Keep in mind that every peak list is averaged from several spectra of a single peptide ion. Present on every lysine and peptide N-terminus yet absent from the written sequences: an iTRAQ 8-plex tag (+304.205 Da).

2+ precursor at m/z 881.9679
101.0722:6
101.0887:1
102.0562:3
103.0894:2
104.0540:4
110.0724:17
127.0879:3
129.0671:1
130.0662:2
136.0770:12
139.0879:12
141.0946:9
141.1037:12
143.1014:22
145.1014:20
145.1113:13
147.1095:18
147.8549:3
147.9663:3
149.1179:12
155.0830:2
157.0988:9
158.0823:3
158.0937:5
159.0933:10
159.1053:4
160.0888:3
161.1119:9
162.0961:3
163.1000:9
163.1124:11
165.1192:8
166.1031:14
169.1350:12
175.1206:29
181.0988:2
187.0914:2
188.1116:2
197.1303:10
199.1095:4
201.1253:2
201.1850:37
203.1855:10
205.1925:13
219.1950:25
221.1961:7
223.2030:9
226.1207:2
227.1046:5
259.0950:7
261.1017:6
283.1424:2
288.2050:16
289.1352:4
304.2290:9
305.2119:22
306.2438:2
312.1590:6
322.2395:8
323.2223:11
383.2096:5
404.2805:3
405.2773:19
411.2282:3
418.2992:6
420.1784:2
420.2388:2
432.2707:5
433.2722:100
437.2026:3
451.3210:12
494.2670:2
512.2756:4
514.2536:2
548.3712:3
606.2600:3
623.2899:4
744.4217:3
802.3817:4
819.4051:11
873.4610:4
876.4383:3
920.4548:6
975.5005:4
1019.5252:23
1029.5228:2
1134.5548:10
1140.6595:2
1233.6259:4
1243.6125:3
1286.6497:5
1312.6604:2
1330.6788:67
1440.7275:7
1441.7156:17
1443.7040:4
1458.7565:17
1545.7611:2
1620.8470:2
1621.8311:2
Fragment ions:
  175.12 y1
  437.20 y3
  623.29 y4
  819.41 y6
  920.45 y7
  1019.53 y8
  1134.55 y9
  1233.63 y10
  1330.68 y11
  433.27 b1
  744.42 b4
  1140.66 b8
  158.09 y1-NH3
  289.14 y2-NH3
  420.18 y3-NH3
  606.26 y4-NH3
  802.38 y6-NH3
  1312.66 y11-H2O
  405.28 a1
  873.46 p-NH3²⁺
  312.16 internal PVD
  383.21 internal PVW
  411.23 internal PVDV
  512.28 internal PVDVT
  514.25 internal PVWM
  101.07 immonium Q
  104.05 immonium M
  159.09 immonium W
  305.21 cleaved tag
First choice: QPVDVTPVWMMR, 0.99
Modifications: only the fixed ones
Chemical formula: C72[13C]7H127N20[15N]O20S2
Bond coverage: 9 of 11
Residues the ladder does not order: P7-V8

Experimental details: The material is from Escherichia coli. Dissociation method: HCD.